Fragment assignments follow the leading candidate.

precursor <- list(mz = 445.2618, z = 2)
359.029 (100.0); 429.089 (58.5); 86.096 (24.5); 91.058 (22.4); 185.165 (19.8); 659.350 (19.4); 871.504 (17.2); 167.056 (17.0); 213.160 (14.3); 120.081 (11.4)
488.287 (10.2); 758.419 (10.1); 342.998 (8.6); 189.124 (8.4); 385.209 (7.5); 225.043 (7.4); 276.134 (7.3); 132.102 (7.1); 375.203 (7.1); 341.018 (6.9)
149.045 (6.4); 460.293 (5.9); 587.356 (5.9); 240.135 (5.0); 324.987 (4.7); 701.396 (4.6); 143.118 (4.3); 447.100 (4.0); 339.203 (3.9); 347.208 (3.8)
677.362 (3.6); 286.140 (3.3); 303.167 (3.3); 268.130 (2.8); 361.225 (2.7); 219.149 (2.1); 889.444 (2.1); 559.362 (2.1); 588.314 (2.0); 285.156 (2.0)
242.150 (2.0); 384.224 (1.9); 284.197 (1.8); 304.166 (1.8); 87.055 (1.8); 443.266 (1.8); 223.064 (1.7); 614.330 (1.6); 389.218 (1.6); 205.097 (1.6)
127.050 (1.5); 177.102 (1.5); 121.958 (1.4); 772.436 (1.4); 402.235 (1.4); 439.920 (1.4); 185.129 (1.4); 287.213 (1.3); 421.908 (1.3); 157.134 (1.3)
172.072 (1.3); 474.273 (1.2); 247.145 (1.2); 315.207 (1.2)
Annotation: 86.10: imm L/I, 87.06: imm N, 120.08: imm F, 132.10: y1, 185.17: a2, 189.12: y2, 213.16: b2, 242.15: internal LAG, 276.13: internal AGF, 284.20: b3, 285.16: y3-H2O, 286.14: y3-NH3, 303.17: y3, 304.17: internal GFV, 375.20: internal AGFV, 384.22: y4-H2O, 385.21: y4-NH3, 389.22: internal LAGF, 402.24: y4, 460.29: a5, 488.29: b5, 559.36: a6, 587.36: b6, 677.36: y7, 701.40: b7, 758.42: b8
Rank 1: VLAGFVNGL, near certain, 99%
Theoretical neutral mass: 888.5069 Da
Explained intensity: 34%
Bond coverage: 6 of 8
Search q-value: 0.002
From protein: Zinc transporter 7 (SLC30A7, Q8NEW0)
Residues: 105-113
Residues whose order the peaks leave open: V1-L2, G4-F5

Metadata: Material from Homo sapiens was analysed. These peptides were analyzed without prior protease digestion. MS instrument: Orbitrap Fusion.